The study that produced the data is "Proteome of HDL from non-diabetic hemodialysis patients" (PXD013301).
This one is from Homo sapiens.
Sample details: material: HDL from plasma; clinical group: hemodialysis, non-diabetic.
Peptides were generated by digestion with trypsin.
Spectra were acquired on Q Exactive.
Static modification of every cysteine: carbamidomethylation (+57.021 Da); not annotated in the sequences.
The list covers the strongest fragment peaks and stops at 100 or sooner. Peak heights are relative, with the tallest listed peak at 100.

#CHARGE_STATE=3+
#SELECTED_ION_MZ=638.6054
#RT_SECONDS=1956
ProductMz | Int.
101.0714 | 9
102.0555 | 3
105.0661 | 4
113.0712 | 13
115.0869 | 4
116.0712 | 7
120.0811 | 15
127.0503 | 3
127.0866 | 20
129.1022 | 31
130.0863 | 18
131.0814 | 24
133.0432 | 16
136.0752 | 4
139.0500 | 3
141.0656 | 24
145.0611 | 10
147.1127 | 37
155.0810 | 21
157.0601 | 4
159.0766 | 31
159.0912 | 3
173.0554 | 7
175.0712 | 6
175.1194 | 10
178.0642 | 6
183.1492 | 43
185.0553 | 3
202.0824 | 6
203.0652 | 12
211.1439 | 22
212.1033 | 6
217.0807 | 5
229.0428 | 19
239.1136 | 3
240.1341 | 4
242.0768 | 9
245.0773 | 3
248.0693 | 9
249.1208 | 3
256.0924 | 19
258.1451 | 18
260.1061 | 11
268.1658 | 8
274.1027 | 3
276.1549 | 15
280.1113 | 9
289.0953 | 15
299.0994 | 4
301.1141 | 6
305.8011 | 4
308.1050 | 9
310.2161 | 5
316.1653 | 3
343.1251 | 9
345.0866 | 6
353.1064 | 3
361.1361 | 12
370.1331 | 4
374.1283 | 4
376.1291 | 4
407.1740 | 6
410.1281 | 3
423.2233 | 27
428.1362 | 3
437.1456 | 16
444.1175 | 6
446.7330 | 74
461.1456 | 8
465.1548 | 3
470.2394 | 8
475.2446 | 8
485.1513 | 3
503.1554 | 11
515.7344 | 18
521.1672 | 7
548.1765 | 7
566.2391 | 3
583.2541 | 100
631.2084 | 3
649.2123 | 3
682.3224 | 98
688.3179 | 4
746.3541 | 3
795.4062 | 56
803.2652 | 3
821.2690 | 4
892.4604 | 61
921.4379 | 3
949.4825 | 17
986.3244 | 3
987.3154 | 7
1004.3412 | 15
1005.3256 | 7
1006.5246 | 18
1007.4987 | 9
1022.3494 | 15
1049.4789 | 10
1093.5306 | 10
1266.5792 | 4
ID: GTDSCQGDSGGPLVCFEK - very strong
Formula: C77H120N22O31S2 | Theoretical neutral mass: 1912.7931 Da | Bond coverage: 13 of 17
Annotation: y4 583.2541, y5 682.3224, y7++ 446.7330, y7 892.4604, y6 795.4062, int PL-CO 183.1492, y1 147.1127, y1-H2O 129.1022, b2 159.0766, y3 423.2233, a2 131.0814, b2-H2O 141.0656, int PL 211.1439, int GP 155.0810, int GP-CO 127.0866, b3-H2O 256.0924, y2-H2O 258.1451, y1-NH3 130.0863, y8 949.4825, immonium C(cam) 133.0432, int CFE 437.1456, int CQ 289.0953, b11 1022.3494, y2 276.1549, b11-H2O 1004.3412, immonium F 120.0811, b4 361.1361, int DS 203.0652, b5-H2O 503.1554, int VC 260.1061, y10 1093.5306, int SG 145.0611, b4-H2O 343.1251, int CF-CO 280.1113, immonium Q 101.0714, int SC 248.0693, int CF 308.1050, int CQGD 461.1456, int GPL 268.1658, y8++ 475.2446, int PLVC 470.2394, b11-NH3 1005.3256, int GD 173.0554, b5 521.1672, int SGG 202.0824, int QGD 301.1141, int VCF 407.1740, int GGP 212.1033, int DS-CO 175.0712, int TD 217.0807, int SCQ 376.1291, b8 821.2690, y13-H2O++ 688.3179, b8-H2O 803.2652, int PLVCFE 746.3541, int SG-H2O 127.0503, immonium E 102.0555, b6-H2O 631.2084, b3 274.1027, int DS-H2O 185.0553